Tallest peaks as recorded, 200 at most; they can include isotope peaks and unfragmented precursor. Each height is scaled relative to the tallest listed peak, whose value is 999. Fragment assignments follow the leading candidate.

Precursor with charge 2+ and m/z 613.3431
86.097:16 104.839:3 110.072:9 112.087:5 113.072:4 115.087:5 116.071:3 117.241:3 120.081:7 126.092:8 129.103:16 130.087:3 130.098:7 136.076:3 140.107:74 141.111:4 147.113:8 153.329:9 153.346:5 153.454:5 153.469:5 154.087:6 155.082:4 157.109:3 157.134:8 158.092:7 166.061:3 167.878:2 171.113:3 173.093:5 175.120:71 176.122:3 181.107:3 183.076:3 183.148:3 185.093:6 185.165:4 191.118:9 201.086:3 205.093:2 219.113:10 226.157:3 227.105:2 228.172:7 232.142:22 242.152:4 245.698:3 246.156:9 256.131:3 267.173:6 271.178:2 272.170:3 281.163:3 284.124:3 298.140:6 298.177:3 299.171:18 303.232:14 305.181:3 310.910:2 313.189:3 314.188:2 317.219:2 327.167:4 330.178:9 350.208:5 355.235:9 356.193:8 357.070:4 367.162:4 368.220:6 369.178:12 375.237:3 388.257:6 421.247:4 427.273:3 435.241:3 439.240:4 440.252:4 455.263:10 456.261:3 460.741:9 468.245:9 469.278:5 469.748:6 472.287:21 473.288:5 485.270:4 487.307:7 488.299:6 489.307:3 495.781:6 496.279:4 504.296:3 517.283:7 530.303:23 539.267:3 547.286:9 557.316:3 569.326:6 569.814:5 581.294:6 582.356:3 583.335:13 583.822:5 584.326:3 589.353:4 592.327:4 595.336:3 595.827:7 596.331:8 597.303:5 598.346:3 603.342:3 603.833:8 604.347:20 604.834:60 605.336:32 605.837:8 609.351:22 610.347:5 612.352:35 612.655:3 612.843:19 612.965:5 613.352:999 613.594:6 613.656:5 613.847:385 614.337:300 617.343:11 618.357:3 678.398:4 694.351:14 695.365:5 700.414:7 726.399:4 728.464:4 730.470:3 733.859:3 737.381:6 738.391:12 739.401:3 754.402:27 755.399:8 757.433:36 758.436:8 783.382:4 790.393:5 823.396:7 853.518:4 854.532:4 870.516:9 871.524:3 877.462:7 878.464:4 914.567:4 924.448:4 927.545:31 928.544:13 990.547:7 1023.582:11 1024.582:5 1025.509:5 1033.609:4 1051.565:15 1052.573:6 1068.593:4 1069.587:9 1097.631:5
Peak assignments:
  86.097 imm(L/I)
  110.072 imm(H)
  112.087 imm(R-NH3)
  120.081 imm(F)
  157.109 y1-H2O
  158.092 y1-NH3
  175.120 y1
  176.122 y1 iso1
  191.118 a2
  219.113 b2
  271.178 y2-NH3
  298.177 PSL internal
  305.181 y5++
  314.188 b3-H2O
  375.237 y3
  439.240 y7-NH3++
  455.263 y4-NH3
  460.741 b8-H2O++
  469.748 b8++
  472.287 y4
  473.288 y4 iso1
  488.299 b4
  489.307 b4 iso1
  495.781 y8-NH3++
  496.279 y8-NH3++ iso1
  504.296 y8++
  517.283 b9-H2O++
  592.327 y5-NH3
  604.347 precursor-H2O++
  604.834 precursor-NH3++
  605.336 precursor-NH3++ iso1
  605.837 precursor-NH3++ iso2
  609.351 y5
  617.343 b5
  737.381 b6-NH3
  738.391 y6
  739.401 y6 iso1
  754.402 b6
  755.399 b6 iso1
  877.462 y7-NH3
  878.464 y7-NH3 iso1
  990.547 y8-NH3
  1023.582 a9
  1024.582 a9 iso1
  1051.565 b9
  1052.573 b9 iso1
Leading candidate: AFLREHPSLR
Certainty: 0.99
Modified residues: none; Calculated mass: 1224.6727 Da; Precursor error: -0.9 ppm; Share of listed intensity explained: 17%; Protein: Surfeit locus protein 2 (SURF2, Q15527)

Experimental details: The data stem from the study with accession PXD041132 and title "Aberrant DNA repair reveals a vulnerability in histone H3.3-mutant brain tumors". The biological source of the sample is Homo sapiens. Digestion of the proteins employed trypsin. The fragmentation method was HCD, and the measurements were made on Q Exactive HF.